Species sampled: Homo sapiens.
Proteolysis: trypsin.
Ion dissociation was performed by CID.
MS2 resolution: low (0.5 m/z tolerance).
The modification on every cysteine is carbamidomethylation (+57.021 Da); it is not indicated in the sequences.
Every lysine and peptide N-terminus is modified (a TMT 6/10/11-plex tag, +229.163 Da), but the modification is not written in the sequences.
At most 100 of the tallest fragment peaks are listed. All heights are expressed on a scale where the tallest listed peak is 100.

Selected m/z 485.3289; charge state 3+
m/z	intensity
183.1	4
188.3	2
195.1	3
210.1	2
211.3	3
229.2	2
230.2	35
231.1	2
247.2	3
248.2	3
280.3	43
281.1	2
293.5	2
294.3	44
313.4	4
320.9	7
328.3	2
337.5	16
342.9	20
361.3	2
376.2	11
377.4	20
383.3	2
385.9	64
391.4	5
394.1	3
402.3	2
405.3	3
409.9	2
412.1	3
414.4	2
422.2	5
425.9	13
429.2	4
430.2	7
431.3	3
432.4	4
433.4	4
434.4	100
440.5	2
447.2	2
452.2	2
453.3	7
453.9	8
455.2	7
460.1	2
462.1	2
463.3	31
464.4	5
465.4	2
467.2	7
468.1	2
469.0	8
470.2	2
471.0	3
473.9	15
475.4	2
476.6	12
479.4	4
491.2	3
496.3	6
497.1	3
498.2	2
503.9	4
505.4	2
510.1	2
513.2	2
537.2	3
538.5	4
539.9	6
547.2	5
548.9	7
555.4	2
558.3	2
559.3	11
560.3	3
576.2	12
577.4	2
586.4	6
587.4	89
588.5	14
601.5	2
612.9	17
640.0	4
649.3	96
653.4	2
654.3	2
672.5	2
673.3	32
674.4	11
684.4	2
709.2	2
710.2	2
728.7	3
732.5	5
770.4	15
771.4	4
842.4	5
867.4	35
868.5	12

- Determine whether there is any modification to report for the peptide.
  None to report.

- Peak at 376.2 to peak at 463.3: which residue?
  They sit 87.1 apart, and that matches serine (S) (residue mass 87.0).

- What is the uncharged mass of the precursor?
  With 1.00728 as the proton mass, (m/z − 1.00728) × 3 = 1452.965 Da.

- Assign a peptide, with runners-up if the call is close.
  KPPPISK
Confidence: 99%

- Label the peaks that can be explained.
  376.2 y1 | 463.3 y2 | 576.2 y3 | 673.3 y4 | 337.5 y4++ | 770.4 y5 | 385.9 y5++ | 867.4 y6 | 434.4 y6++ | 587.4 b1 | 294.3 b1++ | 342.9 b2++ | 559.3 a1 or y3-NH3 | 464.4 y2 13C | 577.4 y3 13C | 588.5 b1 13C | 674.4 y4 13C | 771.4 y5 13C | 868.5 y6 13C